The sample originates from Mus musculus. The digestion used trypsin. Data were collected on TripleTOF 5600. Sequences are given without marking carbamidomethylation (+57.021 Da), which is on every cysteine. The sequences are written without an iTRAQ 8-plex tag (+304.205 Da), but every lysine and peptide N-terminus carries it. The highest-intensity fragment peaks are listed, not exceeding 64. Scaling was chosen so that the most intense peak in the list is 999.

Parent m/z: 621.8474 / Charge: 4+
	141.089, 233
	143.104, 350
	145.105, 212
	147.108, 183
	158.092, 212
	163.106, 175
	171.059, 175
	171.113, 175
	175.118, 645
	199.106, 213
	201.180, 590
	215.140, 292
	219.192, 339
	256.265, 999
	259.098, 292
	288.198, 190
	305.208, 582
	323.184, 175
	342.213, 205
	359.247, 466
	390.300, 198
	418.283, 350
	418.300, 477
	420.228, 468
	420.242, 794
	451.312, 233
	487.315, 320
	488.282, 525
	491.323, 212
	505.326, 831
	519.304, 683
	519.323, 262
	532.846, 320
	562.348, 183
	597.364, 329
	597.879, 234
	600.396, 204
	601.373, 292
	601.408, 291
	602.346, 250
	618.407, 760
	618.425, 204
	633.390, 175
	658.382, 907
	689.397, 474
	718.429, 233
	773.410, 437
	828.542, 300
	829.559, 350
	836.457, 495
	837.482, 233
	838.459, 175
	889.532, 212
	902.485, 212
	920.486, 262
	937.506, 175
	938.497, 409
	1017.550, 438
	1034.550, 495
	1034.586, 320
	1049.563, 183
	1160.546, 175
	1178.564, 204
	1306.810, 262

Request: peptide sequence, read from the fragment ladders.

A neutral mass of 2483.360 Da follows from the precursor at m/z 621.8474 with charge 4+.

The y ladder begins at 19.018 (water plus a proton) and is read from the C-terminus:
y1 175.118: +156.100 = R
y2 288.198: +113.080 = L/I
y4 488.282: +200.084 = maybe A + E; order not shown
y5 601.373: +113.091 = L/I
y6 658.382: +57.009 = G
y7 773.410: +115.028 = D
y8 920.486: +147.076 = F
y10 1178.564: +258.078 = perhaps E + E
Beyond the last y ion, up to the whole peptide (MH+): 1305.80 = residues left unassigned

Starting from a proton (1.007), the b series reads from the N-terminus:
b1 420.242: +419.235 = D with the terminal +304.21
b2 519.304: +99.062 = V
b? 1306.810: +787.506 = residues left unassigned

So far the sequence reads DV[787.506 Da][258.078 Da]FDGL[200.084 Da]LR, with masses in place of the unread parts. L stands for leucine or isoleucine, which have the same mass.

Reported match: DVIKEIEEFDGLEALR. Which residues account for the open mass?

IK[iTRAQ8plex]EI weighs 787.511, for the gap of 787.506.
EE weighs 258.085, for the gap of 258.078.
EA weighs 200.080, for the gap of 200.084.
Calculated mass 2483.373 Da; observed 2483.360 Da.

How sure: confident, 99%
Marked peaks: 158.092 (y1-17) | 175.118 (y1) | 288.198 (y2) | 305.208 (cleaved tag) | 342.213 (y3-17) | 420.242 (b1) | 488.282 (y4) | 519.304 (b2) | 532.846 (b4(2+)) | 597.364 (b5(2+)) | 601.373 (y5) | 658.382 (y6) | 718.429 (b7(2+)) | 773.410 (y7) | 920.486 (y8) | 1160.546 (y10-18) | 1178.564 (y10) | 1306.810 (b6)